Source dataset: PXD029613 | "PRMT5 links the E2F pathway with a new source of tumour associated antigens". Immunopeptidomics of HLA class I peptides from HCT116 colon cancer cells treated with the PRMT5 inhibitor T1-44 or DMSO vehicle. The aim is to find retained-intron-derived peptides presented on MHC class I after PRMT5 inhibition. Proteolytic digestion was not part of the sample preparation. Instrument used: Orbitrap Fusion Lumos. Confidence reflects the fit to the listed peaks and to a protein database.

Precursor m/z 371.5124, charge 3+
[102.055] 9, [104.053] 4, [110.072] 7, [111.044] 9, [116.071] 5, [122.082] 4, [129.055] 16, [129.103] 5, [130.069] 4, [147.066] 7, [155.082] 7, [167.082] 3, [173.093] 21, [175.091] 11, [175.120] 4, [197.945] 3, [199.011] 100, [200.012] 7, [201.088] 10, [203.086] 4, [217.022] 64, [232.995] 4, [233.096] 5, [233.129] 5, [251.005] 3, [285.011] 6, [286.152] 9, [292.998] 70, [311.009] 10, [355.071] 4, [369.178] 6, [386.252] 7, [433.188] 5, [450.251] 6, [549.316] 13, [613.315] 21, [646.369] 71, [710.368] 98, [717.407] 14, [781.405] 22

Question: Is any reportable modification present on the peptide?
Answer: Yes. To be listed: oxidation on M7.

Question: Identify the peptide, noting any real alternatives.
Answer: AEMAPYM(ox)KR
Confidence: secure

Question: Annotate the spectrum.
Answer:
ion	m/z
y1 +R	175.120
y3 +M(ox)K	450.251
y4 +Y	613.315
y5 +P	710.368
y6 +A	781.405
b2 +AE	201.088
y3-CH4SO	386.252
y4-CH4SO	549.316
y5-CH4SO	646.369
y6-CH4SO	717.407
a2	173.093
E immonium	102.055
M immonium	104.053

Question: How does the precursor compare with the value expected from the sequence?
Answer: The mass error is -0.1 ppm, as the calculated m/z is 371.5124.

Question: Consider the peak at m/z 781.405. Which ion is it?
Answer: That's y6 at m/z 781.405, in other words the last 6 residues (APYMKR), charge 1+.

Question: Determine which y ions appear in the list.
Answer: y1, y3, y4, y5 and y6.